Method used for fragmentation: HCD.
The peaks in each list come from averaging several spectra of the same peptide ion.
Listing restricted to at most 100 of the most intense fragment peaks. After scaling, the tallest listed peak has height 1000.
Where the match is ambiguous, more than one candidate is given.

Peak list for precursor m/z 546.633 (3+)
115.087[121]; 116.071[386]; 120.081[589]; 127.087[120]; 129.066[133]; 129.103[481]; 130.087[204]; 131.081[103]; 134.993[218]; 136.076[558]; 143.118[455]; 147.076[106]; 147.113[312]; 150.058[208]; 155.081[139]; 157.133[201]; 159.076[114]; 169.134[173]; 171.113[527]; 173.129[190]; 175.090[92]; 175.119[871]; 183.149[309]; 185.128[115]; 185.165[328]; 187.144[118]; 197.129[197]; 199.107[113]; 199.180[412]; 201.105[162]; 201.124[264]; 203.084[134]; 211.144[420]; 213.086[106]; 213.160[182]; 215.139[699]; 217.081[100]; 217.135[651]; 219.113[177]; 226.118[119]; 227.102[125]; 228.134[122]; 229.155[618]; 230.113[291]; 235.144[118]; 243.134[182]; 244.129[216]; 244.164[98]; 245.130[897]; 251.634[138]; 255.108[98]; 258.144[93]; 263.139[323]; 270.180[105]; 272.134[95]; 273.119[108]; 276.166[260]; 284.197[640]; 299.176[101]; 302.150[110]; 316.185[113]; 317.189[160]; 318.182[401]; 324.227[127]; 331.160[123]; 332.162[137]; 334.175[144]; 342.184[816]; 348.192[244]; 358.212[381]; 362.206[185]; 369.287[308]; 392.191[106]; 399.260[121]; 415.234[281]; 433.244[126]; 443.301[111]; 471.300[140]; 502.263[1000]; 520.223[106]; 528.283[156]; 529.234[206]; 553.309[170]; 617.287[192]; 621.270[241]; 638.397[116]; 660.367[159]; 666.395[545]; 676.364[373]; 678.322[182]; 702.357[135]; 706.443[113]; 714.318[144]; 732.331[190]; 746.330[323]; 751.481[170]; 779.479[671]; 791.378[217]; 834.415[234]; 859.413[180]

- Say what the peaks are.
  - y4, 502.263
- y1, 175.119
- b7, 779.479
- b6, 666.395
- y6, 746.330
- y2, 276.166
- y5, 617.287
- y7, 859.413
- a7, 751.481
- b5, 553.309
- y4++, 251.634
- a6, 638.397
- a2, 159.076

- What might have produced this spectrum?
    DARPLLLIEDPETR (prob. 99%)

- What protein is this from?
  Uncharacterized protein YbjD (ybjD, P75828), residues 285 to 298.

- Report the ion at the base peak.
  m/z 502.263 is assigned as y4, that is, the last 4 residues (PETR), charge 1+.